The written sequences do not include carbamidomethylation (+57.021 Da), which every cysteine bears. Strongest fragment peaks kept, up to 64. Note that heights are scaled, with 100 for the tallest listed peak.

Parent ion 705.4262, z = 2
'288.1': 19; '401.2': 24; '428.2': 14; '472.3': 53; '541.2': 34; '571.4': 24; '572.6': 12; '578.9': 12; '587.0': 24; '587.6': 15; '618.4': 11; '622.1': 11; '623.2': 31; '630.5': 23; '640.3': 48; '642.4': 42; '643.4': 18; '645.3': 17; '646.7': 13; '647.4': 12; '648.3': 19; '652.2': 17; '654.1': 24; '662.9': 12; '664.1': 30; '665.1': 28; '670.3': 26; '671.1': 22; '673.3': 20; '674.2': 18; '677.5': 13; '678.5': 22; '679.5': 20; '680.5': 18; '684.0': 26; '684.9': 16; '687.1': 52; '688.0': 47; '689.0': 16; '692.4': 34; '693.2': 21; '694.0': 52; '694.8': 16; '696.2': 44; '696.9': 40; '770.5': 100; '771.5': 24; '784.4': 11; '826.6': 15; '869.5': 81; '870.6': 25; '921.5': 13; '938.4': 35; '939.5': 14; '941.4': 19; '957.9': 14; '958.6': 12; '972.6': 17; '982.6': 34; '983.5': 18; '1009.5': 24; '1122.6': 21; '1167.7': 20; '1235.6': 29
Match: LENALVQAVALLR (0.99)
Mods: none | Calculated mass: 1408.8402 Da | Mass error: -1.7 ppm | Explained intensity: 47% | Backbone bonds with an ion: 10 of 12 | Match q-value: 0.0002 | Precursor neutral mass: 1408.838 Da | Residues whose order the peaks leave open: L1-E2, N3-A4
Peak assignments:
'288.1': 19 y2; '401.2': 24 y3; '428.2': 14 b4; '472.3': 53 y4; '541.2': 34 b5; '571.4': 24 y5; '572.6': 12 y5 iso1; '578.9': 12 ?; '587.0': 24 ?; '587.6': 15 ?; '618.4': 11 ?; '622.1': 11 ?; '623.2': 31 ?; '630.5': 23 ?; '640.3': 48 b6; '642.4': 42 y6; '643.4': 18 y6 iso1; '645.3': 17 ?; '646.7': 13 ?; '647.4': 12 ?; '648.3': 19 ?; '652.2': 17 ?; '654.1': 24 ?; '662.9': 12 ?; '664.1': 30 ?; '665.1': 28 ?; '670.3': 26 ?; '671.1': 22 ?; '673.3': 20 ?; '674.2': 18 ?; '677.5': 13 ?; '678.5': 22 ?; '679.5': 20 ?; '680.5': 18 ?; '684.0': 26 ?; '684.9': 16 ?; '687.1': 52 ?; '688.0': 47 ?; '689.0': 16 ?; '692.4': 34 ?; '693.2': 21 ?; '694.0': 52 ?; '694.8': 16 ?; '696.2': 44 precursor-H2O^2+; '696.9': 40 ?; '770.5': 100 y7; '771.5': 24 y7 iso1; '784.4': 11 ?; '826.6': 15 ?; '869.5': 81 y8; '870.6': 25 y8 iso1; '921.5': 13 b9-NH3; '938.4': 35 b9; '939.5': 14 b9 iso1; '941.4': 19 ?; '957.9': 14 ?; '958.6': 12 ?; '972.6': 17 ?; '982.6': 34 y9; '983.5': 18 y9 iso1; '1009.5': 24 b10; '1122.6': 21 b11; '1167.7': 20 y11; '1235.6': 29 b12

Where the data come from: Digest: trypsin. Fragmentation technique: CID. Fragment masses are of low resolution, good to about 0.5 m/z.